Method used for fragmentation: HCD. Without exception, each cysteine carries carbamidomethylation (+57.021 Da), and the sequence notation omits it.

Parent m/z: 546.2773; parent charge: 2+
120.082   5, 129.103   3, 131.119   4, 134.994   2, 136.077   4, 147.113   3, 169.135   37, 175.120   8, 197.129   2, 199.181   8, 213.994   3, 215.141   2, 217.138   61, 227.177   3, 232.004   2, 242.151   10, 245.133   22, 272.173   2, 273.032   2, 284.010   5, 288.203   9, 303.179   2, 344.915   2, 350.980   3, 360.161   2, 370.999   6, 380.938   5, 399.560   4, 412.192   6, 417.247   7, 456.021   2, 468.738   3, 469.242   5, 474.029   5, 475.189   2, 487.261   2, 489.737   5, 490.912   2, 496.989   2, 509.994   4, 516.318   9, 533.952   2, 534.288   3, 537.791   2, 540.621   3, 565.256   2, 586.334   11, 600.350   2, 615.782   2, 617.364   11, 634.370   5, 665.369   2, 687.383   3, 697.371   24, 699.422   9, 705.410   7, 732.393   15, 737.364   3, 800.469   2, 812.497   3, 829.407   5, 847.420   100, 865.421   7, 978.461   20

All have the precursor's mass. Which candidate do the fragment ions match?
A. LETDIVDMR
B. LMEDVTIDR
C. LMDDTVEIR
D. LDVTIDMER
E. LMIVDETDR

LMDDTVEIR, listed as C.

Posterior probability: 99%
Identified fragments:
847.420,y7
217.138,a2
245.133,b2
978.461,y8
732.393,y6
617.364,y5
516.318,y4
288.203,y2
175.120,y1
417.247,y3
489.737,y8 2+
829.407,y7-H2O
360.161,b3
475.189,b4